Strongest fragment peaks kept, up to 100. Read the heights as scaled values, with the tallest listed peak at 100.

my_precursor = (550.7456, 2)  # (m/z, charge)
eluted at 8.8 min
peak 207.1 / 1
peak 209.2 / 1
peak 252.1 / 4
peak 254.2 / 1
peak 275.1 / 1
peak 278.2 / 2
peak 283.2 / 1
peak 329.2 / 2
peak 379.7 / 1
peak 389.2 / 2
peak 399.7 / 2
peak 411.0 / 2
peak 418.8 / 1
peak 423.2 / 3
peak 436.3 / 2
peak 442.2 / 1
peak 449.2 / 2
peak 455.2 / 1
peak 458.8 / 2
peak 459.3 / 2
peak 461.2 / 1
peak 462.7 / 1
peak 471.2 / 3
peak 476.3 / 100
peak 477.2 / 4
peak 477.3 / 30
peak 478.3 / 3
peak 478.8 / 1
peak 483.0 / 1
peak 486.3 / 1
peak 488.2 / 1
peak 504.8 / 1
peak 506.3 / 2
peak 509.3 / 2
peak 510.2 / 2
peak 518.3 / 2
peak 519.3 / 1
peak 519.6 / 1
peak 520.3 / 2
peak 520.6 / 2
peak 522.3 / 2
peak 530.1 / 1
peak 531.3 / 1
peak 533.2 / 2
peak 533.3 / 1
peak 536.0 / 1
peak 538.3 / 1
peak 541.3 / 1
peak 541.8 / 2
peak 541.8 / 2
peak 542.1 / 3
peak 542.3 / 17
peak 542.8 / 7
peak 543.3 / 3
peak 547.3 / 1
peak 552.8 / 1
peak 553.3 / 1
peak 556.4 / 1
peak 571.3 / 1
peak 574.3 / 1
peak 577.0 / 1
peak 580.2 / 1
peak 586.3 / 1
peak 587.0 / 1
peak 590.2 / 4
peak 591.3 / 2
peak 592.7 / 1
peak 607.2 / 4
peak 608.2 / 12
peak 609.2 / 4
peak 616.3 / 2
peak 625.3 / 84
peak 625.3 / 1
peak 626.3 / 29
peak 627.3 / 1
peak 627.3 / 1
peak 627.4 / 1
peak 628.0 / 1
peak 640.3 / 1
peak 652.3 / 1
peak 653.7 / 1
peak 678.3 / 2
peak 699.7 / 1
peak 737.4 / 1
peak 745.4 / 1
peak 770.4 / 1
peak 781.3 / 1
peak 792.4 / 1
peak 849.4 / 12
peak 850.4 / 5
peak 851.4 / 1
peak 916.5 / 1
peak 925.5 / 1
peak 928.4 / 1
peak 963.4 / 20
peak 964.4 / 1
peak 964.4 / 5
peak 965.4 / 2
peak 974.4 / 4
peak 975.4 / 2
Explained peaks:
  476.3 y4
  678.3 y6 +SD
  849.4 y8 +GN
  963.4 y9 +N
  252.1 b2 +HN
  423.2 b4 +GN
  625.3 b6 +SD
  459.3 y4-17
  607.2 b6-18
  608.2 b6-17
  477.2 y4+i
  609.2 b6-17+i
  964.4 y9+i
Peptide call: HNGNSDPRGF
ID confidence: firm, 99%
Next best: -
PTMs: none
Chemical formula: C45H65N17O16
Precursor mass error: -2.6 ppm
Intensity explained: 54%
Cleavages seen: 4 of 9
From protein: Lactoylglutathione lyase (GLO1, Q04760)
Residues: 116-125
Organism: Homo sapiens
Observed mass: 1099.477 Da
Residues whose order the peaks leave open: G3-N4, S5-D6, P7-F10

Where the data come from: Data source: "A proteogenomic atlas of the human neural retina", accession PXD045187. Source organism: Homo sapiens. Sample conditions: material: neural retina; clinical group: healthy (no visual impairment). The digestion used chymotrypsin. The measurements were made on timsTOF Pro 2. Low-resolution MS/MS; allow 0.5 m/z on fragment masses.